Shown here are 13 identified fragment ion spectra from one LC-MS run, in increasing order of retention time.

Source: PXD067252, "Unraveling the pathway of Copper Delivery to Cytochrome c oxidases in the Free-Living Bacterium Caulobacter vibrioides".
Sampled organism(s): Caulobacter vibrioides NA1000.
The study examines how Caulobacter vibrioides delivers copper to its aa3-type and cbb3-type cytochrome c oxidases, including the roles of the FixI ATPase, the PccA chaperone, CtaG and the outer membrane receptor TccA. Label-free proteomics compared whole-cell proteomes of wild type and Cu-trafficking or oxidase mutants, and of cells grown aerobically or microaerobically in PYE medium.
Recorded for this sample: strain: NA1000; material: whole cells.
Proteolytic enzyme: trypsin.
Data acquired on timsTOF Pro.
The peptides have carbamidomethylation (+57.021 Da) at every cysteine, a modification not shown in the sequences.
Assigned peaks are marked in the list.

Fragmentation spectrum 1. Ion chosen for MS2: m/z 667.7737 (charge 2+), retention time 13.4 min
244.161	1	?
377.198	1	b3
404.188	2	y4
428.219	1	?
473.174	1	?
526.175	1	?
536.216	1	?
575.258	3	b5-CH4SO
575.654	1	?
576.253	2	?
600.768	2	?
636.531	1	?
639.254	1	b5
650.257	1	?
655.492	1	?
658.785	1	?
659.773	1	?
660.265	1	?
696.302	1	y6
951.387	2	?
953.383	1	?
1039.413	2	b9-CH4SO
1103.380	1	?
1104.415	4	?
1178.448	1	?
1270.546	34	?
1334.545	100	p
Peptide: YRGM(ox)DYEGDGR, probable
Source protein: TonB-dependent receptor (CCNA_00858, A0A0H3C6P3)
Residues: 270-280
Precursor neutral mass: 1333.533 Da
Stretches of unproven order: Y1-G3, M4-D5, Y6-E7, G8-R11

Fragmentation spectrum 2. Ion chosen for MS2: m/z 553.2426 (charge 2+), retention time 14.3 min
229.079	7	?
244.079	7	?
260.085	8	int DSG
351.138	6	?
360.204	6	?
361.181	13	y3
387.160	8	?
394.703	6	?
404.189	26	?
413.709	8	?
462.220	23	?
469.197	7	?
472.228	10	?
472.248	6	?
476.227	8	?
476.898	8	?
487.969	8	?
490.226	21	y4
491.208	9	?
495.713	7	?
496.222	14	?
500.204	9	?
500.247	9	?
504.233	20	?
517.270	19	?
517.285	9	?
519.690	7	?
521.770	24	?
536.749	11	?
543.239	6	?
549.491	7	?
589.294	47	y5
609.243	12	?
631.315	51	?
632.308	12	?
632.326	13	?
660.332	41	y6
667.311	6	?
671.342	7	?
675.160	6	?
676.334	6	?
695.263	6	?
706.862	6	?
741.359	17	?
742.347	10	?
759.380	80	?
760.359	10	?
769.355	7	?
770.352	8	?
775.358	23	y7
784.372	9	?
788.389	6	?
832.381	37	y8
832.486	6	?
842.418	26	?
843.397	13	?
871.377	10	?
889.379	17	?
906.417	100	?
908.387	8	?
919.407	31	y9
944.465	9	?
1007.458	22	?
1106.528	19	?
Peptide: ADSGDAVEDAR, confident
Source protein: Flagellar hook length determination protein (CCNA_00944, A0A0H3C606)
Residues: 86-96
Precursor neutral mass: 1104.471 Da
Stretches of unproven order: A1-D2, D9-R11
Looks chimeric with: VTM(ox)QNLNDR, 2+, precursor 553.77. Ions: y3 404.189, y4 517.270, y5 631.315, y6 759.380, y7 906.417, y8 1007.458

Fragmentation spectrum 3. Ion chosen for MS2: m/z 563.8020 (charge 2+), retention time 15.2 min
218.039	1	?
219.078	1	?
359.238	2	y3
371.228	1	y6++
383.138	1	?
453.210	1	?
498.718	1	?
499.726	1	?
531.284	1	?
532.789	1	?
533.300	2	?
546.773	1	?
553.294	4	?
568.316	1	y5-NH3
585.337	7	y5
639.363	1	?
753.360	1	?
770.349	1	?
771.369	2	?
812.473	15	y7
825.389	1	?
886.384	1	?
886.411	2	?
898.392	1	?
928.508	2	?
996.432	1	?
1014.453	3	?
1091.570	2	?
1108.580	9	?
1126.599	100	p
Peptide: QADARPEAIR, probable
Source protein: tRNA modification GTPase MnmE (mnmE, B8GW34)
Residues: 306-315
Precursor neutral mass: 1125.589 Da
Stretches of unproven order: Q1-D3, P6-E7, A8-R10

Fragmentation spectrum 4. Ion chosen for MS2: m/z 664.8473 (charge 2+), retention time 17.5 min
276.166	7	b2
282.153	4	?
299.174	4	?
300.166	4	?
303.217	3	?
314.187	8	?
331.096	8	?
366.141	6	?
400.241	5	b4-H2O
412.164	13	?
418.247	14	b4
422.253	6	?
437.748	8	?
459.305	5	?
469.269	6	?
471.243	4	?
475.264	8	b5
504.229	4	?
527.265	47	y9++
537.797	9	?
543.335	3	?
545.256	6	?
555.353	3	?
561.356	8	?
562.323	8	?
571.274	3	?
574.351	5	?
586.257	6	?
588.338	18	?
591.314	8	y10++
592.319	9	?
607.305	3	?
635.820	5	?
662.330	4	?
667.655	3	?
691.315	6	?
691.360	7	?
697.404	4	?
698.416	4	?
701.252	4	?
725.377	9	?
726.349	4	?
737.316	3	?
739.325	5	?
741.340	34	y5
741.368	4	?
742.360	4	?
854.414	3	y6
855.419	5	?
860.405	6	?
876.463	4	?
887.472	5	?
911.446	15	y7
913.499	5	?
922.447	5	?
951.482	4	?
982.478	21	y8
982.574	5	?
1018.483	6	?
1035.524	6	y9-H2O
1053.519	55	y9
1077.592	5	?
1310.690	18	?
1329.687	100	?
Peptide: FKAAGIHYEHR, confident
Source protein: Isocitrate dehydrogenase [NADP] (CCNA_02607, A0A0H3C9I5)
Residues: 237-247
Precursor neutral mass: 1327.680 Da
Stretches of unproven order: H7-R11

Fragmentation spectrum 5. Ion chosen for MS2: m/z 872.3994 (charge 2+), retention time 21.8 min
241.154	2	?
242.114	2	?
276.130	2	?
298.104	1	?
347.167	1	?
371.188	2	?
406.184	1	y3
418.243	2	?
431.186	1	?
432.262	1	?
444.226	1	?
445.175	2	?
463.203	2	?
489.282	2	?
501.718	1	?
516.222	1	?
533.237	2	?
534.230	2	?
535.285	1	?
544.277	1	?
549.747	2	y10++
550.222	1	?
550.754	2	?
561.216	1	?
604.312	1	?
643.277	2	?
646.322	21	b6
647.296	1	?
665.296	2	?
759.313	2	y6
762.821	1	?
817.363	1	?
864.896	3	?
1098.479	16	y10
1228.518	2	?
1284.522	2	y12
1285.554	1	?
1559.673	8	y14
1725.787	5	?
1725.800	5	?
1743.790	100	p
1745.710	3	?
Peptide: IAFQGEPGANSHEACR, probable
Source protein: prephenate dehydratase (CCNA_03028, A0A0H3CAK0)
Residues: 7-22
Precursor neutral mass: 1742.784 Da
Stretches of unproven order: I1-A2, F3-Q4, G5-E6, P7-N10, S11-E13, A14-R16

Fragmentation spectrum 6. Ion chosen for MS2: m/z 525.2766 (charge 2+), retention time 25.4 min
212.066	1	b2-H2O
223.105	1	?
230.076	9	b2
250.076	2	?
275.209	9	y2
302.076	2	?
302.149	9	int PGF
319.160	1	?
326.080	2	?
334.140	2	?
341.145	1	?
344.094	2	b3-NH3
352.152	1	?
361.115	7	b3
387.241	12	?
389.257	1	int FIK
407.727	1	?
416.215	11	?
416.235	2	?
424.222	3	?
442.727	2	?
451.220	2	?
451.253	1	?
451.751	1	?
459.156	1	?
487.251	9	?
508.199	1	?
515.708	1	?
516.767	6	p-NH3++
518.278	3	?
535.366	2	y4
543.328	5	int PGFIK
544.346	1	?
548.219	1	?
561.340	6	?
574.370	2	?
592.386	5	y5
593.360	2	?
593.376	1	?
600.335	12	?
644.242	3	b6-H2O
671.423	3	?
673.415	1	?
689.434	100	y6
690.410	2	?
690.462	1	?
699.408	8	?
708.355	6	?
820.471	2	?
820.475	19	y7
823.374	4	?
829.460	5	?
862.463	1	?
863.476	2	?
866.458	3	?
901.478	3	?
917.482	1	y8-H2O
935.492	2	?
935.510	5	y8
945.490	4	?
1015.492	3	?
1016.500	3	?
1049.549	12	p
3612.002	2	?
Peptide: NDMPGFIKK, confident
Source protein: Bifunctional protein PutA (putA, A0A0H3C5Q1)
Residues: 137-145
Precursor neutral mass: 1048.539 Da
Stretches of unproven order: F6-I7
Looks chimeric with: TSYVIAPDGK, 2+, precursor 525.78. Ions: y3 319.160, b3 352.152, y4 416.215, b4 451.220, y5 487.251, y6 600.335, y7 699.408, y8 862.463

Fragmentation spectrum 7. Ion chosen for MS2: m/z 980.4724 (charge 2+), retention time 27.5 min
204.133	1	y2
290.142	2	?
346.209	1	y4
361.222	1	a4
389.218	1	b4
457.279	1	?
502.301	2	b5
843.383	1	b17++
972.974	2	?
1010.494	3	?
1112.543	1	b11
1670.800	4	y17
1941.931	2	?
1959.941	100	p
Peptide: AFAVIADEAHSSQTGEAAGK, probable
Source protein: Type I restriction-modification system restriction subunit (CCNA_00659, A0A0H3C5A5)
Residues: 413-432
Precursor neutral mass: 1958.930 Da
Stretches of unproven order: A1-A3, A6-S11, S12-E16, G19-K20

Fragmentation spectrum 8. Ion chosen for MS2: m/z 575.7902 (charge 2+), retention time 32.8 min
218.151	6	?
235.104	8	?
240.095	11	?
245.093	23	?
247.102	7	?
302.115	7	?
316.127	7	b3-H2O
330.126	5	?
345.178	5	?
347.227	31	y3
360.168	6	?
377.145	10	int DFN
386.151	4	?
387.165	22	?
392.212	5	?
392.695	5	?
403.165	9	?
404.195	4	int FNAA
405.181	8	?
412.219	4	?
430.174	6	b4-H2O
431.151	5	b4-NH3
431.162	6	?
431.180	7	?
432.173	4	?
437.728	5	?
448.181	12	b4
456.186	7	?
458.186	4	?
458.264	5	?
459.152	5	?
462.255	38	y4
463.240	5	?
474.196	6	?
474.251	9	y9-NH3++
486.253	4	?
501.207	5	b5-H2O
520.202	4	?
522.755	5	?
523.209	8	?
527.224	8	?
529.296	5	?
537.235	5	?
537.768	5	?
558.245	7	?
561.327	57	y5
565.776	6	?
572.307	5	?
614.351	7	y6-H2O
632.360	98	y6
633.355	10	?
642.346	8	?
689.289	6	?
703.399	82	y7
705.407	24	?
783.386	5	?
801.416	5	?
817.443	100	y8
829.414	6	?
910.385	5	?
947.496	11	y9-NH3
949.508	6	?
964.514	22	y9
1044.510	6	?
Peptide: ADFNAAVDSLK, confident
Source protein: Methyl-accepting chemotaxis protein (CCNA_01727, A0A0H3C7A0)
Residues: 189-199
Precursor neutral mass: 1149.566 Da
Stretches of unproven order: A1-D2, S9-K11

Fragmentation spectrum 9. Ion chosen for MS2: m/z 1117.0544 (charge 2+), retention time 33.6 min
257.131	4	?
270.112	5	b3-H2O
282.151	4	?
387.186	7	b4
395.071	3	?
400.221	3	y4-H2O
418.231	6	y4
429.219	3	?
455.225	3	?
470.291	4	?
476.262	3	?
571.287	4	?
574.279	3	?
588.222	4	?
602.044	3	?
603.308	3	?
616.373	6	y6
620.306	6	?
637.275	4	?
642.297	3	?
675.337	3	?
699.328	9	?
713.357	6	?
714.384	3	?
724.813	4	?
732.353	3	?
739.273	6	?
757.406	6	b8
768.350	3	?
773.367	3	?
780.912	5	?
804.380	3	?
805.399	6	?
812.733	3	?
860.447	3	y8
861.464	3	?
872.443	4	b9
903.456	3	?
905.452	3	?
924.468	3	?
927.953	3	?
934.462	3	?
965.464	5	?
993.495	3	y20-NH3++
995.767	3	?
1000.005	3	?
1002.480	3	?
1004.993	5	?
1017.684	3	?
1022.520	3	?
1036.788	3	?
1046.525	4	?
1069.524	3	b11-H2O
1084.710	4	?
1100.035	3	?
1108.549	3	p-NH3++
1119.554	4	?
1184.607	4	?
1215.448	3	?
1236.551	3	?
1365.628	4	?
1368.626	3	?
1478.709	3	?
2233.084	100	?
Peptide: TEGVVTAVDNTTGQPM(ox)VVVDGK, probable
Source protein: Basal-body rod modification protein FlgD (flgD, A0A0H3C6U8)
Residues: 191-212
Precursor neutral mass: 2232.094 Da
Stretches of unproven order: T1-V4, V5-V8, N10-Q14, P15-M16, V19-K22

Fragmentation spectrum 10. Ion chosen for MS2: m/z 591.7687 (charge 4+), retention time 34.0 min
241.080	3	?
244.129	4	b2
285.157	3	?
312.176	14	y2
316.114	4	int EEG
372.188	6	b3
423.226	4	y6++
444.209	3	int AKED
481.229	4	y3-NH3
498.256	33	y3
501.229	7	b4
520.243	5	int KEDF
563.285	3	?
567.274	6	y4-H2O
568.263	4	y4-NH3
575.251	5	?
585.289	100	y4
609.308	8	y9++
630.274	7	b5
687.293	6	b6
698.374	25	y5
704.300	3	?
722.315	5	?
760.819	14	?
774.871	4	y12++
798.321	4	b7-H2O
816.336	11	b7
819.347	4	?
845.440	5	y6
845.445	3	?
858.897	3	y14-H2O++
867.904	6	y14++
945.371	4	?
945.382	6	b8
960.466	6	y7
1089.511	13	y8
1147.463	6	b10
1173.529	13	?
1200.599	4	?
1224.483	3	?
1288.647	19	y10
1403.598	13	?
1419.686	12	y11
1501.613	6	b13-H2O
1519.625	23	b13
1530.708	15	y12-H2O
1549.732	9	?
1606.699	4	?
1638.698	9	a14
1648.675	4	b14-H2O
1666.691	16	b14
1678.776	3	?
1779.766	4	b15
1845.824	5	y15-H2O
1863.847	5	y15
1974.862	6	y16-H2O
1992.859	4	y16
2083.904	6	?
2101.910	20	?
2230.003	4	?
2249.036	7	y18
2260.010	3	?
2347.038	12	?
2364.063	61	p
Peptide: DKQEEGEEMAKEDFLSWHR, confident
Source protein: Acyl-CoA dehydrogenase (CCNA_01368, A0A0H3C7R5)
Residues: 30-48
Precursor neutral mass: 2363.046 Da
Stretches of unproven order: H18-R19

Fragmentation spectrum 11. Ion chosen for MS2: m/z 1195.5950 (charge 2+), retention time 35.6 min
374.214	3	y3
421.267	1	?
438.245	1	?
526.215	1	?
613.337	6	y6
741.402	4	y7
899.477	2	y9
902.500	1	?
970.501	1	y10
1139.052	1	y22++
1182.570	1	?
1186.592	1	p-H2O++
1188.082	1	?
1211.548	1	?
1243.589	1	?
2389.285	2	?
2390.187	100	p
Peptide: LPPLEADEDETPIAASQPAAAQR, probable
Source protein: DNA translocase FtsK (ftsK, Q9A262)
Residues: 244-266
Precursor neutral mass: 2389.175 Da
Stretches of unproven order: P2-I13, A15-S16, P18-A20, A21-R23

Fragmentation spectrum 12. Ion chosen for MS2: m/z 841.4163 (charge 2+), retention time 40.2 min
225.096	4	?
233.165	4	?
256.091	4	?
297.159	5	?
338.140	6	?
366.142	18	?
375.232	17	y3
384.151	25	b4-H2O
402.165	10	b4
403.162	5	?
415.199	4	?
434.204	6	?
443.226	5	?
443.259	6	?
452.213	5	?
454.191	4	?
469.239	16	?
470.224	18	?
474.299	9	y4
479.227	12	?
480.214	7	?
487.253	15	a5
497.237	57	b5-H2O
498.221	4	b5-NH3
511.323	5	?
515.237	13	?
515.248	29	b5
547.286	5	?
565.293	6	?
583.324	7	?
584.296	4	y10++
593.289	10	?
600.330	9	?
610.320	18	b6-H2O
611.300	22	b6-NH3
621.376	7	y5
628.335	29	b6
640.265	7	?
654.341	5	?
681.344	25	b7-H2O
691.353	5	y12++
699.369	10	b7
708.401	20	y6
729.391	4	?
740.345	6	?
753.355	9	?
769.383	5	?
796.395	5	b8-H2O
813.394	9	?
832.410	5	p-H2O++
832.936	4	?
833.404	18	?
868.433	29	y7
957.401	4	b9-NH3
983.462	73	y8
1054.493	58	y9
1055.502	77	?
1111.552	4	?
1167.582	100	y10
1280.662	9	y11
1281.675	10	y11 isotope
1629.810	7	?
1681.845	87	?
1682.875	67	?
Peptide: EGNTLLADCSFVSLR, confident
Source protein: Acetyltransferase (CCNA_00410, A0A0H3C4I8)
Residues: 49-63
Precursor neutral mass: 1680.818 Da
Stretches of unproven order: E1-N3, S13-R15

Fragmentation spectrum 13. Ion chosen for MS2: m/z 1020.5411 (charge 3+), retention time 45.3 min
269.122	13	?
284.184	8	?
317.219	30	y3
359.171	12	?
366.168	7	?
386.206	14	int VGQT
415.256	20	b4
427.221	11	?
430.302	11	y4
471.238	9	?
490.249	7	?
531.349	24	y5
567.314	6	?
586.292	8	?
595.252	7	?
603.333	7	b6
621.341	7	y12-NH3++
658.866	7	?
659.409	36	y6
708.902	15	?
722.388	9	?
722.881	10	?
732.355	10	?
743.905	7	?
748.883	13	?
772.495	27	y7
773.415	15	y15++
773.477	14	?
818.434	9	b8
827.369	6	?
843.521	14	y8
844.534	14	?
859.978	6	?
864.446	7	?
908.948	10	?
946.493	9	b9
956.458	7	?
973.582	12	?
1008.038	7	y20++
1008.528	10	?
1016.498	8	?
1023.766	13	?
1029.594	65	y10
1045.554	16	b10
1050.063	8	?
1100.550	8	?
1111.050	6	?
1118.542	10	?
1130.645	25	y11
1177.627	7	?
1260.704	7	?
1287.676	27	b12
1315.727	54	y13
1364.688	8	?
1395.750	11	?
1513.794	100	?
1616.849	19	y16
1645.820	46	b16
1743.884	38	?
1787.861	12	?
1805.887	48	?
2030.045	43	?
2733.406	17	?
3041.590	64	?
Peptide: TLISTSSQQVNQGVAMVGQTGEALQTIVAK, confident
Source protein: Methyl-accepting chemotaxis protein (CCNA_00348, A0A0H3C535)
Residues: 495-524
Precursor neutral mass: 3058.601 Da
Stretches of unproven order: T1-S4, T5-S6, S7-Q8, N11-Q12, G13-V14, G18-Q19, G21-E22, V28-K30